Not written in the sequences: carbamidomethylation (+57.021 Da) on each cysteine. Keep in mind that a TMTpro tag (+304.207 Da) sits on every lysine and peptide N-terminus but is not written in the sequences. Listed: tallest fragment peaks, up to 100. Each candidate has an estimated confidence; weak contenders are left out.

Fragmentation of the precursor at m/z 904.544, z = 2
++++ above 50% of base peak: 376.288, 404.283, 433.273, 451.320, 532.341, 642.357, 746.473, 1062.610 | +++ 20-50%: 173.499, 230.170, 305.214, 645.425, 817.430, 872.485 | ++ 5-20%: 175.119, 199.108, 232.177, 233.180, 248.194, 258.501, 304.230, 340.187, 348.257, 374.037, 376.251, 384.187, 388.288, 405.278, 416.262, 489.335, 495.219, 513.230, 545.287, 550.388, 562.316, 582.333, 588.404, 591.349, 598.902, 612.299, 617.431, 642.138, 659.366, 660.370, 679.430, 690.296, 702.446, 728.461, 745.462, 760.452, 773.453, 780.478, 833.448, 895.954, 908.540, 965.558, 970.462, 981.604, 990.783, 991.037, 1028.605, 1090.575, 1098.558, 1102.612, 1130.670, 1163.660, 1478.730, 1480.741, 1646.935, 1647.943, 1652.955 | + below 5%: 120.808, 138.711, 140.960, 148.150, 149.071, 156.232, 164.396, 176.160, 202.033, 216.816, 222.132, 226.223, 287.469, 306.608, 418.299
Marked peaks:
| m/z | ion |
|---|---|
| 451.32 | y1 +K |
| 550.39 | y2 +V |
| 679.43 | y3 +E |
| 780.48 | y4 +T |
| 908.54 | y5 +Q |
| 965.56 | y6 +G |
| 1062.61 | y7 +P |
| 1163.66 | y8 +T |
| 582.33 | y8(2+) |
| 404.28 | b1 +V |
| 532.34 | b2 +Q |
| 645.43 | b3 +L |
| 746.47 | b4 +T |
| 1028.61 | b7 +PGQ |
| 728.46 | b4-H2O |
| 376.29 | a1 |
| 617.43 | a3 |
| 199.11 | internal TP |
| 384.19 | internal TPGQ |
| 513.23 | internal PGQTE |
| 612.30 | internal PGQTEV |
| 305.21 | cleaved tag |
Best match: VQLTPGQTEVK
How sure: 99%
PTMs: only the fixed ones; Calculated monoisotopic mass: 1807.0700 Da; Matched intensity: 47%; Bond coverage: 10 of 10; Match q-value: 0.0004; Source protein: E3 ubiquitin-protein ligase UBR4 (Ubr4, Q2TL32); Neutral mass: 1807.073 Da

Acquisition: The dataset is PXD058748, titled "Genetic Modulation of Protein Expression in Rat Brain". The biological material was derived from Rattus norvegicus. Recorded for this sample: material: whole brain. Digestion enzyme: trypsin. Mass spectrometer Orbitrap Fusion, fragmentation HCD.